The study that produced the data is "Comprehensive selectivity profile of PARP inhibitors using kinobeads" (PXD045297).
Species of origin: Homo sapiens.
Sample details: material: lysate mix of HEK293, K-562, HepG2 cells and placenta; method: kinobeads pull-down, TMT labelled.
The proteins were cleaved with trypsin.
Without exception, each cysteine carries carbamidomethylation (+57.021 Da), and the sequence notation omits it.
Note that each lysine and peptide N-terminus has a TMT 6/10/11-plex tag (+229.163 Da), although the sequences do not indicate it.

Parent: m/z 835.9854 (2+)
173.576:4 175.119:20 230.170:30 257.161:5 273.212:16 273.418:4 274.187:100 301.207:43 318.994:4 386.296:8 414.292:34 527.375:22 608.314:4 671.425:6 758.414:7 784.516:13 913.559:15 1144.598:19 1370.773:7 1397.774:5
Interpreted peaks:
175.119 → y1
274.187 → y2
758.414 → y7
1144.598 → y11
1370.773 → y13
301.207 → b1
414.292 → b2
527.375 → b3
671.425 → b5
784.516 → b6
913.559 → b7
1397.774 → b12
257.161 → y2-NH3
273.212 → a1
386.296 → a2
230.170 → tag ion
Candidate: ALISGIEAQLGDVR (confident)
Elemental formula: C70[13C]4H128N19[15N]O23 | Monoisotopic mass: 1669.9566 Da | Precursor error: -0.2 ppm | Protein: Keratin, type I cytoskeletal 19 (KRT19, P08727) | Cleavage: one end was not made by the enzyme | Order taken from the database: S4-G5, A8-D12